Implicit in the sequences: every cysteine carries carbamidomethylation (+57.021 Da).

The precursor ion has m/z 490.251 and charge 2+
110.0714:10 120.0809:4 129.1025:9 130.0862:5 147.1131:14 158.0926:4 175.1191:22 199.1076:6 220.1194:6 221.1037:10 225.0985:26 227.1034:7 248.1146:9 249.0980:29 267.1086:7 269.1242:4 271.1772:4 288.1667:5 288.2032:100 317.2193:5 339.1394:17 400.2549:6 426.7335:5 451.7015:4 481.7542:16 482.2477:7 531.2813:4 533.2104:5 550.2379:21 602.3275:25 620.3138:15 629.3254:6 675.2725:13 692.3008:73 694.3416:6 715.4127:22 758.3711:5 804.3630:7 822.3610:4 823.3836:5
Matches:
1. REYQDLR: confident
Modifications: none
Elemental formula: C41H66N14O14
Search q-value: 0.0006
Order not shown by the fragments: Q4-D5
Peak identities: y1 (175.1191), y2 (288.2032), y4 (531.2813), y5 (694.3416), y6 (823.3836), b5 (692.3008), y1-NH3 (158.0926), y2-NH3 (271.1772), b2-NH3 (269.1242), b5-NH3 (675.2725)

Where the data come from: Digestion of the proteins employed trypsin. The spectra were recorded with HCD fragmentation.